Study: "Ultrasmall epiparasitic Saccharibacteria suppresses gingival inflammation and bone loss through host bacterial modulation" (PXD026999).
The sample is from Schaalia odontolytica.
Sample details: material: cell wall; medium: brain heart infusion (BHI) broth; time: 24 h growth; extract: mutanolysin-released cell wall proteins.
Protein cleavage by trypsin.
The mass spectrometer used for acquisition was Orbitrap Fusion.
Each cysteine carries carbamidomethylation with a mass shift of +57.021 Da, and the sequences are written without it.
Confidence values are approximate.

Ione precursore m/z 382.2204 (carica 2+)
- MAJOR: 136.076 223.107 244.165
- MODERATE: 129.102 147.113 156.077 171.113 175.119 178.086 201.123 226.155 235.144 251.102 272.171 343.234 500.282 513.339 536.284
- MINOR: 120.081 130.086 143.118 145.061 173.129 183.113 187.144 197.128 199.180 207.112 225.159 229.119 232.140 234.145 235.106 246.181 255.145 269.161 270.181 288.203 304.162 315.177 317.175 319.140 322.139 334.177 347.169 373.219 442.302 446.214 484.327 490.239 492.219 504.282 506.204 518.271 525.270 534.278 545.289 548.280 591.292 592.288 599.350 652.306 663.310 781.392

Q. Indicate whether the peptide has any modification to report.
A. No modification to report.

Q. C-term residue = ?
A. Lysine, i.e. K.

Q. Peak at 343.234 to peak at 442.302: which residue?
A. The gap equals 99.068 and corresponds to valine (V), which has a residue mass of 99.068.

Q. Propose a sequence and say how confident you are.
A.
* SYAVVPK (near certain)

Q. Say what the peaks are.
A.
223.107: a2+
244.165: y2+
136.076: imm Y
513.339: y5+
147.113: y1+
251.102: b2+
343.234: y3+
226.155: y2-H2O+
129.102: y1-H2O+
171.113: internal AV
143.118: internal AV-CO
322.139: b3+
442.302: y4+
130.086: y1-NH3+
235.106: internal YA
334.177: internal YAV
270.181: internal AVV
207.112: internal YA-CO
197.128: internal VP
373.219: parent-H2O++

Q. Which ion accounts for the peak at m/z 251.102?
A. Ion: b2+. m/z: 251.102. Corresponds to the first 2 residues (SY), charge 1+.

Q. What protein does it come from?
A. Protein-export membrane protein SecF (secF, A0A857A6G0), residues 17 to 23.

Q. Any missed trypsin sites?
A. Zero.